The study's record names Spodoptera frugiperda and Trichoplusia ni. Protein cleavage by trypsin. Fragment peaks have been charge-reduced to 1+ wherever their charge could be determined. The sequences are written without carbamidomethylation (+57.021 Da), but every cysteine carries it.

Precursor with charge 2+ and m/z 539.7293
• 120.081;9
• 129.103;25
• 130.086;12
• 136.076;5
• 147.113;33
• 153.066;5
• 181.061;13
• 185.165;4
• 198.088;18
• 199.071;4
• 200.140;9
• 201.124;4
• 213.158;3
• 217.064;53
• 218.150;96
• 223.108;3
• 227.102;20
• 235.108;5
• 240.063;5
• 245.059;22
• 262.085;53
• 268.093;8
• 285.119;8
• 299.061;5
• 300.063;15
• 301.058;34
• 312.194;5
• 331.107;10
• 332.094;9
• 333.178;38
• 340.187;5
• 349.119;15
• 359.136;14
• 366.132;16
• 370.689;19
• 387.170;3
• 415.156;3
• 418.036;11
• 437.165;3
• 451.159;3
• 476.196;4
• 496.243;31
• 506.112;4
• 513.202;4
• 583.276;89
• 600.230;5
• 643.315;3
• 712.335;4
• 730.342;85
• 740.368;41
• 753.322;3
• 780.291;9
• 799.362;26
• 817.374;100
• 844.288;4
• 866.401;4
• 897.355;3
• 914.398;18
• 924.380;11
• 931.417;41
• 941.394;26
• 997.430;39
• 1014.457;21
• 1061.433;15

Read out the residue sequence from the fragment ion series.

The precursor at m/z 539.7293 with charge 2+ has a neutral mass of 1077.444 Da.

Take water plus a proton (19.018) as the start and read the y series from the C-terminus:
y1 147.113: +128.095 = K
y2 218.150: +71.037 = A
y3 333.178: +115.028 = D
y4 496.243: +163.065 = Y
y5 583.276: +87.033 = S
y6 730.342: +147.066 = F
y7 817.374: +87.032 = S
y8 931.417: +114.043 = N
Delta mass, final y ion to intact peptide (MH+): 147.03 = M(+15.99)

b series, read from the N-terminus, beginning at a proton (1.007):
b2 262.085: +261.078 = maybe C(+57.02) + T, or M(+15.99) + N; order not shown
b3 349.119: +87.034 = S

The matching peptide is M(ox)NSFSYDAK; 1077.444 Da is its calculated mass.

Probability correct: 99%
Fragment ions: 120.081 -> imm(F), 129.103 -> y1-H2O, 130.086 -> y1-NH3, 136.076 -> imm(Y), 147.113 -> y1, 198.088 -> b2-CH4SO, 200.140 -> y2-H2O, 201.124 -> y2-NH3, 218.150 -> y2, 235.108 -> SF internal, 245.059 -> b2-NH3, 262.085 -> b2, 285.119 -> b3-CH4SO, 331.107 -> b3-H2O, 332.094 -> b3-NH3, 333.178 -> y3, 349.119 -> b3, 366.132 -> SYD internal, 437.165 -> SYDA internal, 496.243 -> y4, 513.202 -> FSYD internal, 583.276 -> y5, 712.335 -> y6-H2O, 730.342 -> y6, 799.362 -> y7-H2O, 817.374 -> y7, 844.288 -> b7-NH3, 914.398 -> y8-NH3, 931.417 -> y8